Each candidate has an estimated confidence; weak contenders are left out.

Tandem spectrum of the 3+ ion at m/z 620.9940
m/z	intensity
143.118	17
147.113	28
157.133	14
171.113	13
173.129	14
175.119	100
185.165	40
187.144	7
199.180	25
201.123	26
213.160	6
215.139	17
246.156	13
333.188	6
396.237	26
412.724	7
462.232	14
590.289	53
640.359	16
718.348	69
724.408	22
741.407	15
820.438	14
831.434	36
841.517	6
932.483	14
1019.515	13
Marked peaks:
y1: 175.119
int(TL-CO): 187.144
int(TL): 215.139
y3: 333.188
b4: 396.237
b8-H2O^2: 412.724
y4: 462.232
y5: 590.289
b6: 640.359
y6: 718.348
b7: 741.407
y7: 831.434
y8: 932.483
y9: 1019.515
Ranking:
- RPAAPFTTSTLQQEASR - 90%
Mods: none; Calculated mass: 1859.9490 Da; Share of listed intensity explained: 62%; Backbone bonds with an ion: 11 of 16; Precursor neutral mass: 1859.960 Da

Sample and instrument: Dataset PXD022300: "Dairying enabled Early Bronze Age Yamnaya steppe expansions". Enzyme used for proteolysis: trypsin. What were the spectra measured on? Q Exactive HF.